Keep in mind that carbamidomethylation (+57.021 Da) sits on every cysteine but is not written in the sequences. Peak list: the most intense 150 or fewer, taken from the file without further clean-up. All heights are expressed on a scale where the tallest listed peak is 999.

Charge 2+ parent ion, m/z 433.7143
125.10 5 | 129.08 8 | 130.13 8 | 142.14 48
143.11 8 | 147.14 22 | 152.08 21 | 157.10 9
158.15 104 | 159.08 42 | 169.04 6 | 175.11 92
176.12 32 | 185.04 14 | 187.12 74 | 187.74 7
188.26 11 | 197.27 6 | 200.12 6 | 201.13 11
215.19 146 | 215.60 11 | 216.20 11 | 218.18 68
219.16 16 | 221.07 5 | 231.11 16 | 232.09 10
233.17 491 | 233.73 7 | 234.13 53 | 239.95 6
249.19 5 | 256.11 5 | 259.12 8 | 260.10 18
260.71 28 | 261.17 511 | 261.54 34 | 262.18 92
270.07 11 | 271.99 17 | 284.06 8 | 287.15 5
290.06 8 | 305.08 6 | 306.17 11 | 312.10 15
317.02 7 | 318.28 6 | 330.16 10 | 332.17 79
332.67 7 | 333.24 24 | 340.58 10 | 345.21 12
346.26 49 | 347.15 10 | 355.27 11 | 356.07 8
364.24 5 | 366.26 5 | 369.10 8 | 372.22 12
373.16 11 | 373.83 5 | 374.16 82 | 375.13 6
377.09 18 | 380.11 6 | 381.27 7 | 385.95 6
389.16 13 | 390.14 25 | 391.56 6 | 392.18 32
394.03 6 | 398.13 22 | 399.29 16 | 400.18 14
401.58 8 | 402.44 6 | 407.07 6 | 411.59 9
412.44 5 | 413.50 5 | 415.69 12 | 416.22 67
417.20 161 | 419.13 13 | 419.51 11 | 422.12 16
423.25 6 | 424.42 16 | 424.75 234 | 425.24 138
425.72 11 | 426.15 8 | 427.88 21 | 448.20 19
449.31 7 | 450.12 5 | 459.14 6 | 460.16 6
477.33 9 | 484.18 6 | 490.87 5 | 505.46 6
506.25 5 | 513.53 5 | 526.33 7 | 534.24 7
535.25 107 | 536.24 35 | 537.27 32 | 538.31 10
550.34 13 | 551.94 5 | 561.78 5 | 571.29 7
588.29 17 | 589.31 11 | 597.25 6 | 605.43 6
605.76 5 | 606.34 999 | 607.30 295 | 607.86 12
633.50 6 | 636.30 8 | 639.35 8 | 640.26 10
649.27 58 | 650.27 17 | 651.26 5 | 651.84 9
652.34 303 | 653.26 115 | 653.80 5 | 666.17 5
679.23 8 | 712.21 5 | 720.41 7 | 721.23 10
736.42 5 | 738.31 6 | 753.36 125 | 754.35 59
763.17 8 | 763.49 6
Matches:
1) LFASDDAK (prob. 99%)
Calculated monoisotopic mass: 865.4181 Da; Mass error: -4.7 ppm; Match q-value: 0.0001; Source protein: Glutamate synthase (AB1Y20_009797, A0AB34K6B4); Species: Prymnesium parvum; Order taken from the database: S4-D5
Annotated peaks:
- y1, 147.14
- y2, 218.18
- y3, 333.24
- y5, 535.25
- y6, 606.34
- y7, 753.36
- b2, 261.17
- b3, 332.17
- b6, 649.27
- a2, 233.17
- p-H2O++, 424.75
- y5 13C, 536.24
- y6 13C, 607.30
- b6 13C, 650.27
- y7 13C, 754.35

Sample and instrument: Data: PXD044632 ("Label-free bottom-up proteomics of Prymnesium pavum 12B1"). The biological source of the sample is Prymnesium parvum. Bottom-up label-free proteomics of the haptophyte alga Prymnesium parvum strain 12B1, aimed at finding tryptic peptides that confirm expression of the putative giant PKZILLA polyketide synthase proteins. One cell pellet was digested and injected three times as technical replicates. The sample: strain: 12B1; material: lyophilized cell pellet; extract: tryptic peptides (urea/SDS lysate). Digestion of the proteins employed trypsin. The measurements used Orbitrap Fusion as the mass spectrometer and CID for fragmentation. Expect fragment mass errors of up to 0.5 m/z.